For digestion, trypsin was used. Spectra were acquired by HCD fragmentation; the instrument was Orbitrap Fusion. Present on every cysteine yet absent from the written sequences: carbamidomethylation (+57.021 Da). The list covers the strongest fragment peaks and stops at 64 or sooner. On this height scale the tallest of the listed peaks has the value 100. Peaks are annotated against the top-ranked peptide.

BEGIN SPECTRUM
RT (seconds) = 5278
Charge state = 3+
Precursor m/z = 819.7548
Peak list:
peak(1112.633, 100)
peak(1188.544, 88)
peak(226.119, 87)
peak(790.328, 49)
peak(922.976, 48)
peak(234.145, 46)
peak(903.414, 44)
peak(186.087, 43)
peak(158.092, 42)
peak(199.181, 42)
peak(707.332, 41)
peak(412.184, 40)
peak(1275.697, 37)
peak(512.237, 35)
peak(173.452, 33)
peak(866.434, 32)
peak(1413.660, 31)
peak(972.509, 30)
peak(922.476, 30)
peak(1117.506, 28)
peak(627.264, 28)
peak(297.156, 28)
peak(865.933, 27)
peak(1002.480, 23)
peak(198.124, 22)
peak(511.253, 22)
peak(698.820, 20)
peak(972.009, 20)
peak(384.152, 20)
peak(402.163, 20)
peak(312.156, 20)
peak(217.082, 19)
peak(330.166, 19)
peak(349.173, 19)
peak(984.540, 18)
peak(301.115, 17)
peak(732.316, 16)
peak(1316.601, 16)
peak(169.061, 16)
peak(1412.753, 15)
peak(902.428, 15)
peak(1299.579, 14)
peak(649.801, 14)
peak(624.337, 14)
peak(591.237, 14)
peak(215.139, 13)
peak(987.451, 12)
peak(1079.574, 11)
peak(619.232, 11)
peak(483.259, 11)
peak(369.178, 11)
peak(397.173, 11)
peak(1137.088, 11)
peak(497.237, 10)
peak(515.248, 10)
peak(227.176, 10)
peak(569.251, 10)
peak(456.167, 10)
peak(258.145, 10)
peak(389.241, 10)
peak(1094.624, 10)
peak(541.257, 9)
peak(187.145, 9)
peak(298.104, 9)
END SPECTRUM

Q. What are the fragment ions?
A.
m/z 389.241: y3 +IEK
m/z 1112.633: y9
m/z 1275.697: y10 +Y
m/z 1412.753: y11 +H
m/z 865.933: y14^2 +GCT
m/z 922.476: y15^2 +L
m/z 972.009: y16^2 +V
m/z 186.087: b2 +NA
m/z 301.115: b3 +D
m/z 402.163: b4 +T
m/z 515.248: b5 +L
m/z 258.145: y2-H2O
m/z 1094.624: y9-H2O
m/z 169.061: b2-NH3
m/z 384.152: b4-H2O
m/z 497.237: b5-H2O
m/z 158.092: a2
m/z 312.156: DTL-H2O internal
m/z 330.166: DTL internal
m/z 456.167: GCTH internal
m/z 866.434: y14^2 isotope
m/z 922.976: y15^2 isotope
m/z 972.509: y16^2 isotope

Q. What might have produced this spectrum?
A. NADTLVLGCTHYPLIREDIEK
Confidence in the match: secure
Apparently also in the isolation window: IIPQADVLYDYDSK/2 at m/z 820.42, with b2 227.176, y2 234.145, y3 349.173, y4 512.237, y5 627.264, y6 790.328, y7 903.414, y8 1002.480, y9 1117.506, y10 1188.544, y11 1316.601, y12 1413.660